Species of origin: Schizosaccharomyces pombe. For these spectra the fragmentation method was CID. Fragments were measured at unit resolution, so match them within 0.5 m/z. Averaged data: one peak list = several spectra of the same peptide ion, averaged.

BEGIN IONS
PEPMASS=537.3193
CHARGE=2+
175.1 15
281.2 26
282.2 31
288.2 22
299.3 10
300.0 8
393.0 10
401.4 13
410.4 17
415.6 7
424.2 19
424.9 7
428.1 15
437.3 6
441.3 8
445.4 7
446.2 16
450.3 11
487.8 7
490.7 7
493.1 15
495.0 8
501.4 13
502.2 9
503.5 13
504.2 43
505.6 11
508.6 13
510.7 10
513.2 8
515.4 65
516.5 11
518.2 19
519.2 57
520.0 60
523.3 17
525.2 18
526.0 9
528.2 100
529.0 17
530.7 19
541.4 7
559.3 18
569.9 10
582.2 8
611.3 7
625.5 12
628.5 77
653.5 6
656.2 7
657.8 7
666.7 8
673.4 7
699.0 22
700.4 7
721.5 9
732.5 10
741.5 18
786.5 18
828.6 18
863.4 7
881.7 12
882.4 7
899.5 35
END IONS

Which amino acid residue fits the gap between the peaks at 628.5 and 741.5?
The observed gap, 113.0, agrees with the residue mass of leucine or isoleucine (L/I), 113.1.

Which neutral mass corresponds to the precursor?
Multiplying (m/z − 1.00728) by 2 gives a neutral mass of 1072.624 Da.

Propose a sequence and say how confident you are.
SSASLLNILR (0.99)

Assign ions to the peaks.
y2 (288.2), y3 (401.4), y4 (515.4), y5 (628.5), y6 (741.5), y7 (828.6), y8²⁺ (450.3), b5 (446.2), b6 (559.3), b7 (673.4), b8 (786.5), y5-NH3 (611.3), b6-H2O (541.4), b2 or y1 (175.1), y8 or b9 (899.5), precursor-H2O²⁺ (528.2), y4 iso1 (516.5)